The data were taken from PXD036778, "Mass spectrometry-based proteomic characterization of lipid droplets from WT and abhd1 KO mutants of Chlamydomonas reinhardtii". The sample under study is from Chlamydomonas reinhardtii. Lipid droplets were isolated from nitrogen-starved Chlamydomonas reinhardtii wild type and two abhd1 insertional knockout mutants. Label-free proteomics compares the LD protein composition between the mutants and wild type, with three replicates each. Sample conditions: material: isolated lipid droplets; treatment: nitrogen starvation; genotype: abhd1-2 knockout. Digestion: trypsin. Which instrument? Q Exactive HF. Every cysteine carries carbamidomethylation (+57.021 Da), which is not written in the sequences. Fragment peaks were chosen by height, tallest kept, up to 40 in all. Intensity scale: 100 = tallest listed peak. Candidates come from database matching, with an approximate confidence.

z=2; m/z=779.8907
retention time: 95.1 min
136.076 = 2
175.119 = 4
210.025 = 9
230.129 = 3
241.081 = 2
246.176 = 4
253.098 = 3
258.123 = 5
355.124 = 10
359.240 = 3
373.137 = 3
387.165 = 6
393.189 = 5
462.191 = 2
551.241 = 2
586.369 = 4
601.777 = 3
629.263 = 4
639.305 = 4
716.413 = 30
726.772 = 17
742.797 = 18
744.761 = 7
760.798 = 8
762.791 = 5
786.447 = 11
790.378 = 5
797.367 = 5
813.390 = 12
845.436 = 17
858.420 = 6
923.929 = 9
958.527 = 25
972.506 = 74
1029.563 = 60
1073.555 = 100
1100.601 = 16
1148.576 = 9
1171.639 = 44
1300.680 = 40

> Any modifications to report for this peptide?
Nope.

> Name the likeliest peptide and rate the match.
1. EENLTGEAEQVLAR, probability 99%

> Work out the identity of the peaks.
175.119 (y1), 359.240 (y3), 586.369 (y5), 786.447 (y7), 972.506 (y9), 1073.555 (y10), 1300.680 (y12), 373.137 (b3), 241.081 (b2-18), 355.124 (b3-18)
Looks chimeric with: AWEAAALEAQSVGVR [z=2] - 258.123 (b2), 387.165 (b3), 958.527 (y9), 1029.563 (y10), 1100.601 (y11), 1171.639 (y12)